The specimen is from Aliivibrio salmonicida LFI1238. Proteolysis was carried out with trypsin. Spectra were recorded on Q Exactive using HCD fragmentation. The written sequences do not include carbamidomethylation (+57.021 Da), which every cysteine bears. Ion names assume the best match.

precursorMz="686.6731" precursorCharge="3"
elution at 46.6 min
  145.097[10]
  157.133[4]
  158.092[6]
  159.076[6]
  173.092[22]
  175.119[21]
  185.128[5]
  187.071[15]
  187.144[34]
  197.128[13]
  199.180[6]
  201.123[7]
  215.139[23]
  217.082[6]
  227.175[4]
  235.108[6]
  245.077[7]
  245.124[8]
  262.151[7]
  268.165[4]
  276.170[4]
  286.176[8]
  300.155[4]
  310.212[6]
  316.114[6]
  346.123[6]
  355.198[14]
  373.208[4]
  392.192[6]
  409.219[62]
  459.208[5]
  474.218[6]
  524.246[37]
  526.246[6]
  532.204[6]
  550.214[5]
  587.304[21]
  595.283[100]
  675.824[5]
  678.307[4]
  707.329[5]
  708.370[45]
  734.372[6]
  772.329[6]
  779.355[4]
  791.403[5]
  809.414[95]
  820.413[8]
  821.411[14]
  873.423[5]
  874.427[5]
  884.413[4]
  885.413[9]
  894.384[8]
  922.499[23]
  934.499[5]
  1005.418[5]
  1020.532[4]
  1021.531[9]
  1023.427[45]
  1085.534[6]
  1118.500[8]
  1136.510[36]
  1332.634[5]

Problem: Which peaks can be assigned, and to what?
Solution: 175.119 is y1, 262.151 is y2, 409.219 is y3, 524.246 is y4, 595.283 is y5, 708.370 is y6, 809.414 is y7, 922.499 is y8, 187.071 is b2, 316.114 is b3, 550.214 is b5, 678.307 is b6, 779.355 is b7, 894.384 is b8, 1023.427 is b9, 1136.510 is b10, 675.824 is b12^2, 158.092 is y1-NH3, 245.124 is y2-NH3, 392.192 is y3-NH3, 791.403 is y7-H2O, 532.204 is b5-H2O, 1005.418 is b9-H2O, 1118.500 is b10-H2O, 1332.634 is b12-H2O, 159.076 is a2, 157.133 is internal LA-CO, 185.128 is internal LA, 187.144 is internal IT-CO, 197.128 is internal IT-H2O, 199.180 is internal II-CO, 215.139 is internal IT, 217.082 is internal ES, 227.175 is internal II, 235.108 is internal SF, 245.077 is internal DE, 276.170 is internal FK, 300.155 is internal LAD, 346.123 is internal TDE, 459.208 is internal TDEI, 474.218 is internal KTDE

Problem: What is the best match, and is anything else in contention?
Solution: ADESFKTDEIITLADFSR
Posterior probability: 99%
Looks chimeric with: TALSILNMGFM[Oxidation]R, charge 2, m/z 685.35; its peaks: 173.092 is b2, 286.176 is b3, 373.208 is b4, 526.246 is y4, 884.413 is y7